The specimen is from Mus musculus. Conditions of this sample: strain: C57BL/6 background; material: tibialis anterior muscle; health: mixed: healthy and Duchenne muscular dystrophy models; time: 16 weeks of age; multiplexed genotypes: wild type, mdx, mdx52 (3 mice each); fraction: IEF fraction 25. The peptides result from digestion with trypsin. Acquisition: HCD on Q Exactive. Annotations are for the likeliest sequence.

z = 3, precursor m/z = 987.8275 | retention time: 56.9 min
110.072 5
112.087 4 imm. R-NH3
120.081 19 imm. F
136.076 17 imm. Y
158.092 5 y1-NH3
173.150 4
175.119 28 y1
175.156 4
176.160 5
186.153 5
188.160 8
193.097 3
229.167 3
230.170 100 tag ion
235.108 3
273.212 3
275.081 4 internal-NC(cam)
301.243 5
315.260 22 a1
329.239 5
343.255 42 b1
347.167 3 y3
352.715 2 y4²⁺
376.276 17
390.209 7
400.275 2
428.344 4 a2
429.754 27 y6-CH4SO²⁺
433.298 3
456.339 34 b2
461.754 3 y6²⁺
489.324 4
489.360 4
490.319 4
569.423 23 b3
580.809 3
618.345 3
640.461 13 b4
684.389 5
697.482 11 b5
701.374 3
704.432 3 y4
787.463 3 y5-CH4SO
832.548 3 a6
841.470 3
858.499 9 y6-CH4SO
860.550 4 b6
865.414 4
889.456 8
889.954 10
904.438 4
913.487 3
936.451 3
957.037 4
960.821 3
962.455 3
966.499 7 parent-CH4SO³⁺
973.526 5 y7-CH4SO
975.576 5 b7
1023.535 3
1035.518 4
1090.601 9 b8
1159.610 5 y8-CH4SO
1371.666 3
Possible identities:
- (tmt)-LLLAGYDDFNC(cam)NIWDAM(ox)K(tmt)GDR (99%)
Modifications: a TMT 6/10/11-plex tag on the N-terminus, carbamidomethylation on C11, oxidation on M17 and a TMT 6/10/11-plex tag on K18; Molecular formula: C125[13C]8H203N31[15N]2O39S2; Theoretical neutral mass: 2960.4566 Da; Intensity explained: 72%; Cleavages seen: 12 of 20; Protein's organism: Mus musculus; Order taken from the database: F9-D15, A16-M17, G19-D20